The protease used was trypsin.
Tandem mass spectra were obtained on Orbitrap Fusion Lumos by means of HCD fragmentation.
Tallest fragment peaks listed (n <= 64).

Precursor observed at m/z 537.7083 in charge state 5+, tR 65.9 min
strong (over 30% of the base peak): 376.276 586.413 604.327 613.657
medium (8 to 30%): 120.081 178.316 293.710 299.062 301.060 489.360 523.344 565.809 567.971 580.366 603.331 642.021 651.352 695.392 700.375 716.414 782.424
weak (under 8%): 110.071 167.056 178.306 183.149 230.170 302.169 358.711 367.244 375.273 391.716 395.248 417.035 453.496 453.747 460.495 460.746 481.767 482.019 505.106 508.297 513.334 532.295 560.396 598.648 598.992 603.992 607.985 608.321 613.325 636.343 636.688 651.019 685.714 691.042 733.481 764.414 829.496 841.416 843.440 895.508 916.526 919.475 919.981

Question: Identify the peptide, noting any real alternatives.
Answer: [+229.1629]-DSK[+229.1629]PEDFNRPGHIFPLK[+229.1629]
Assignment confidence: high, 99%

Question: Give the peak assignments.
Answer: 110.071: immonium H, 120.081: immonium F, 230.170: whole tag, 293.710: y3++, 367.244: y4++, 376.276: y1, 395.248: b3++, 489.360: y2, 508.297: b5++, 565.809: b6++, 567.971: b11+++, 586.413: y3, 613.657: b12+++, 651.352: b13+++, 700.375: b14+++, 733.481: y4, 895.508: precursor+++, 919.981: b12++